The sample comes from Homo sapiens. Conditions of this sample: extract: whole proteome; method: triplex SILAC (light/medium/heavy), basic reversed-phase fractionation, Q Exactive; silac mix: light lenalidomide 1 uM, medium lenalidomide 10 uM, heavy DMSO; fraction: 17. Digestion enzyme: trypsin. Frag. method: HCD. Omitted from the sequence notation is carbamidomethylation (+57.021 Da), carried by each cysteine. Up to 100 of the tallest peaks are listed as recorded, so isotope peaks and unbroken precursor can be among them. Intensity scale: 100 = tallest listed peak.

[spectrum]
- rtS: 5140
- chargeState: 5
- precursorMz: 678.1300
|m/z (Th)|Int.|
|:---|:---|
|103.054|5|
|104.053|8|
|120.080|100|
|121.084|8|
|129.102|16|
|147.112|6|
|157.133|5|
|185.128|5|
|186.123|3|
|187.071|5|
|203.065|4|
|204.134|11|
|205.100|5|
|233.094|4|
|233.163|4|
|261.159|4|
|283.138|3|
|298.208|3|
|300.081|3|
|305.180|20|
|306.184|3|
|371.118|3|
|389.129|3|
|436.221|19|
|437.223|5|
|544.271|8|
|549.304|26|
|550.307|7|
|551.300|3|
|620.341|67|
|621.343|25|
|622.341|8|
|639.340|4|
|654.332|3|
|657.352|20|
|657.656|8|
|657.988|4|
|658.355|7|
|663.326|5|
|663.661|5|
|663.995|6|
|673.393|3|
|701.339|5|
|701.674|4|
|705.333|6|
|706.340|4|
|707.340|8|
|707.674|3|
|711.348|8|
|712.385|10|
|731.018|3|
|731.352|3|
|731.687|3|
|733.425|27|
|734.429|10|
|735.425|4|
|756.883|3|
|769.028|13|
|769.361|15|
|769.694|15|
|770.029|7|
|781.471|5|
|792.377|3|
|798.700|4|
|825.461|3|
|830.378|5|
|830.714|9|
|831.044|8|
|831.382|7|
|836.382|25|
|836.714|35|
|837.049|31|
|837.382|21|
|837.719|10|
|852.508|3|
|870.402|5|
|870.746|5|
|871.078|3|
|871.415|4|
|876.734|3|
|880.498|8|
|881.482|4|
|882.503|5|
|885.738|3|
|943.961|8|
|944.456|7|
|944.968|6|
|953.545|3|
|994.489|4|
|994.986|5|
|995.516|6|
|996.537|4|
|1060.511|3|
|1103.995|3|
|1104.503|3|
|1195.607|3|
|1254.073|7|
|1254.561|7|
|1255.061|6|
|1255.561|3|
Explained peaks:
m/z 104.05: Imm-M
m/z 120.08: Imm-F
m/z 121.08: Imm-F 13C
m/z 129.10: y(1)-H2O
m/z 147.11: y(1)
m/z 157.13: int. LA-CO
m/z 185.13: int. LA
m/z 186.12: y(2)-H2O
m/z 187.07: int. AD
m/z 203.07: int. SD
m/z 204.13: y(2)
m/z 205.10: int. TM-CO
m/z 233.09: int. TM
m/z 233.16: int. FL-CO
m/z 261.16: int. FL
m/z 283.14: b(3)-H2O
m/z 305.18: y(3)
m/z 306.18: y(3) 13C
m/z 389.13: int. ADSD
m/z 436.22: y(4)
m/z 437.22: y(4) 13C
m/z 544.27: b(6)
m/z 549.30: y(5)
m/z 550.31: y(5) 13C
m/z 620.34: y(6)
m/z 621.34: y(6) 13C
m/z 622.34: y(6) 13C2
m/z 639.34: b(7)-H2O
m/z 657.35: b(7)
m/z 658.36: b(7) 13C
m/z 663.33: b(19)(3+)
m/z 663.66: b(19)(3+) 13C
m/z 664.00: b(19)(3+) 13C2
m/z 733.43: y(7)
m/z 734.43: y(7) 13C
m/z 756.88: b(15)(2+)
m/z 769.03: b(22)(3+)
m/z 769.36: b(22)(3+) 13C
m/z 769.69: b(22)(3+) 13C2
m/z 770.03: b(22)(3+) 13C3
m/z 836.38: b(24)(3+)
m/z 836.71: b(24)(3+) 13C
m/z 837.05: b(24)(3+) 13C2
m/z 837.38: b(24)(3+) 13C3
m/z 880.50: y(8)
m/z 943.96: b(18)(2+)
m/z 944.46: b(18)(2+) 13C
m/z 994.49: b(19)(2+)
m/z 994.99: b(19)(2+) 13C
m/z 995.52: y(9)
m/z 1254.07: b(24)(2+)
Candidate: N(deam)GKGSVLPNSDKKADCTITMADSDFLALMTGK [99%]
Elemental formula: C142H236N38O51S3 | Calculated mass: 3385.6204 Da | Explained intensity: 75% | Species: Homo sapiens | Order not fixed by the main ion series: N1-V6, P8-D15, C16-I18, M20-D22